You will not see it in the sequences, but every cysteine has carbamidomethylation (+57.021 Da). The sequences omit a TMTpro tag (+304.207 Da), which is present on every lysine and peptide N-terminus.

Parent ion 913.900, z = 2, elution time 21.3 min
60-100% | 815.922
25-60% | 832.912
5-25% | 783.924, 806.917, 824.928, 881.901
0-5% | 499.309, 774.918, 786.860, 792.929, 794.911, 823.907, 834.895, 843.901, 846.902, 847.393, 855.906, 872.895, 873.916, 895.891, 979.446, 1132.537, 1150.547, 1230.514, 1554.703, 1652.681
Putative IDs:
- TAM(ox)GS(ph)NQAS(ph)PARR (confidence 55%)
- T(ph)AM(ox)GSNQAS(ph)PARR (confidence 35%)
The doubt is over which residue is modified.
Protein match: Protein Niban 1 (Niban1, Q3UW53)
Protein positions: 587-599
Peak assignments (top candidate):
y4: 499.31
y7-H2O: 847.39
p-CH4SO++: 881.90
y8: 979.45
b9-H3PO4: 1230.51
b12-H3PO4: 1554.70
b12: 1652.68

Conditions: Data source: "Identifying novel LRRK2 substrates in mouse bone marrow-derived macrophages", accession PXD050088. Sample origin: Mus musculus. Digestion protease: trypsin. For these measurements the instrument was Orbitrap Eclipse and fragmentation was done by CID.